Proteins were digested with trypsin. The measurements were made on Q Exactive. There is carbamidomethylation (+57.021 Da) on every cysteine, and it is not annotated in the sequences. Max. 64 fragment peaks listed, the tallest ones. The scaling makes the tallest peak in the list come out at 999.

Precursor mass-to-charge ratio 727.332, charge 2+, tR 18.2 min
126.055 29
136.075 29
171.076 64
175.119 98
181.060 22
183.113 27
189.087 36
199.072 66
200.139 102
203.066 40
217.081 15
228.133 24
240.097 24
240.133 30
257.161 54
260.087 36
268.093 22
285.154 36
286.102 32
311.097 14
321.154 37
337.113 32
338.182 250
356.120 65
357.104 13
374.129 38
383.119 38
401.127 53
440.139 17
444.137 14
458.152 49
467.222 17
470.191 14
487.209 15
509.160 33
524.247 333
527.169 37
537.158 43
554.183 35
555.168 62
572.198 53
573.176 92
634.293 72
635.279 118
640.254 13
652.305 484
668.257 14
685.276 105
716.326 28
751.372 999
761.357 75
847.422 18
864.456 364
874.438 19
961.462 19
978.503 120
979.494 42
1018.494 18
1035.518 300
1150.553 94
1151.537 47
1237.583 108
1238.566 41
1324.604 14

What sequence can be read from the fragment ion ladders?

Precursor neutral mass is 1452.649 Da (m/z 727.332, charge state 2+).

The y-ion series, read from the C-terminus, with a start of 19.018 (water plus a proton):
y1 175.119: +156.101 = R
y2 338.182: +163.063 = Y
y3 467.222: +129.040 = E
y4 524.247: +57.025 = G
y5 652.305: +128.058 = Q
y6 751.372: +99.067 = V
y7 864.456: +113.084 = L/I
y8 978.503: +114.047 = N
y9 1035.518: +57.015 = G
y10 1150.553: +115.035 = D
y11 1237.583: +87.030 = S
y12 1324.604: +87.021 = S
What is left from the last y ion to MH+: 129.05 = E

Spectrum assigned to ESSDGNIVQGEYR (calc. 1452.648 Da). The masses do not tell L from I, so that choice is not read from the ladders.

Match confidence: 99%
Identified fragments: immonium Y at 136.075 | y1+ at 175.119 | a2+ at 189.087 | b2-H2O+ at 199.072 | internal-NI-CO at 200.139 | internal-SD at 203.066 | b2+ at 217.081 | internal-NI at 228.133 | internal-SDG at 260.087 | internal-GNI at 285.154 | b3-H2O+ at 286.102 | y2-NH3+ at 321.154 | y2+ at 338.182 | internal-SDGN at 374.129 | b4-H2O+ at 401.127 | b5-H2O+ at 458.152 | y3+ at 467.222 | y4+ at 524.247 | b6-H2O+ at 572.198 | b6-NH3+ at 573.176 | y5-H2O+ at 634.293 | y5-NH3+ at 635.279 | y5+ at 652.305 | b7-H2O+ at 685.276 | y6+ at 751.372 | y7-NH3+ at 847.422 | y7+ at 864.456 | y8+ at 978.503 | y9-NH3+ at 1018.494 | y9+ at 1035.518 | y10+ at 1150.553 | y11+ at 1237.583 | y12+ at 1324.604